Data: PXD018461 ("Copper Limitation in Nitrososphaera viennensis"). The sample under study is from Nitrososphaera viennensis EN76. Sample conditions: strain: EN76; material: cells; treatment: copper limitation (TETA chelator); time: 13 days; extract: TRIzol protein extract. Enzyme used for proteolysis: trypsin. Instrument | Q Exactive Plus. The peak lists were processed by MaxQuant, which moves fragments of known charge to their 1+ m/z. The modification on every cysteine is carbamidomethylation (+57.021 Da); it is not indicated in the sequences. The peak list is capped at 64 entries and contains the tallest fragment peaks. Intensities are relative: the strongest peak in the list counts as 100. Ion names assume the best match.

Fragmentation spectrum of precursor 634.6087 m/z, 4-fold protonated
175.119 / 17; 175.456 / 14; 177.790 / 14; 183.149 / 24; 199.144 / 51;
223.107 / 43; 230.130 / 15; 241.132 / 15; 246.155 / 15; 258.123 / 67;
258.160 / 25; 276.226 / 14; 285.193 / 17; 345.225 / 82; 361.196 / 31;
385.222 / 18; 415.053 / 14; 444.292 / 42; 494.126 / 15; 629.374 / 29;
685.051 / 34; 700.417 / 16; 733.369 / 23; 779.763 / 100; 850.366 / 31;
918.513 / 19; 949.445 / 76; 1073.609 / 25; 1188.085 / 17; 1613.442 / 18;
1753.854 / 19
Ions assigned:
175.119,y1 +R
246.155,y2 +A
345.225,y3 +V
444.292,y4 +V
629.374,y6 +GQ
700.417,y7 +A
779.763,y22+++
199.144,b2 +VV
385.222,b3 +W
918.513,b17++
Proposed peptide: VVWVGLDREGAARLEALAGQVVAR (good)
PTMs: none
Elemental formula: C112H187N35O32
Theoretical neutral mass: 2534.4081 Da
Error: -1.0 ppm
Share of listed intensity explained: 41%
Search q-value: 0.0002
Protein match: RNA 2',3'-cyclic phosphodiesterase (NVIE_2576, A0A060HTK6)
Protein positions: 88-111